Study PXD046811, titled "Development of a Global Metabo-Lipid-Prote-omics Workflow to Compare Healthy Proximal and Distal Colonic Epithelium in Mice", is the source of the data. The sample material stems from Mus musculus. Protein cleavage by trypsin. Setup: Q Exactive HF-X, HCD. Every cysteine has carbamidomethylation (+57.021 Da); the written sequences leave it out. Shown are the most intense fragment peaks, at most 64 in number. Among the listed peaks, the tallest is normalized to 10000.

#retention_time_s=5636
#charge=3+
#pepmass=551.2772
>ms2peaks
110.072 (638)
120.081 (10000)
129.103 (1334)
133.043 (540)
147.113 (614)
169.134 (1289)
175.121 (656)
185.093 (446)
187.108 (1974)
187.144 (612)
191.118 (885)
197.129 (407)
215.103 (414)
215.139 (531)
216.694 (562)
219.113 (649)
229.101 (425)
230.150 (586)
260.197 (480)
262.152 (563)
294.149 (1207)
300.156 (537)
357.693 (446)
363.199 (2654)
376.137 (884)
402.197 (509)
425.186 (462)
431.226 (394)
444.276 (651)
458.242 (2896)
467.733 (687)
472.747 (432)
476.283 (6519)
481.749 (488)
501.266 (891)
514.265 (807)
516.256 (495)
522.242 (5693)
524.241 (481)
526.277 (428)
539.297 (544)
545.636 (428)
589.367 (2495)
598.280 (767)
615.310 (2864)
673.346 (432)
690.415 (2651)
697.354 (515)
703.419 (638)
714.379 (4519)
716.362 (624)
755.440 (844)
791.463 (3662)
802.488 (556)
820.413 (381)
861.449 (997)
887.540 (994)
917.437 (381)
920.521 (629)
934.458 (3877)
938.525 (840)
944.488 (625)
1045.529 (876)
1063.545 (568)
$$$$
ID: FAGLHFFNPVPMM[+15.9949]K 95%
Modified residues: oxidation on M13
Theoretical neutral mass: 1650.8051 Da
Precursor mass error: +2.8 ppm
Precursor neutral mass: 1650.810 Da
Interpreted peaks:
110.072	immonium H
120.081	immonium F
129.103	y_1-H2O
147.113	y_1
191.118	a_2
219.113	b_2
230.150	y_2-CH4SO
294.149	y_2
376.137	int(PMM[+15.9949])
425.186	y_3
458.242	y_4-CH4SO
467.733	b_8++
516.256	b_9++
522.242	y_4
526.277	b_5
673.346	b_6
820.413	b_7
917.437	b_8-NH3
934.458	b_8
Likely co-fragmented peptide: KGTDVNVFTTILTSR, 3+, precursor 551.31. Ions: y_1 175.121, y_2 262.152, y_3 363.199, b_4 402.197, y_4 476.283, b_5 501.266, y_5 589.367, b_6 615.310, y_6 690.415, b_7 714.379, y_7 791.463, b_8 861.449, y_8 938.525, b_10 1063.545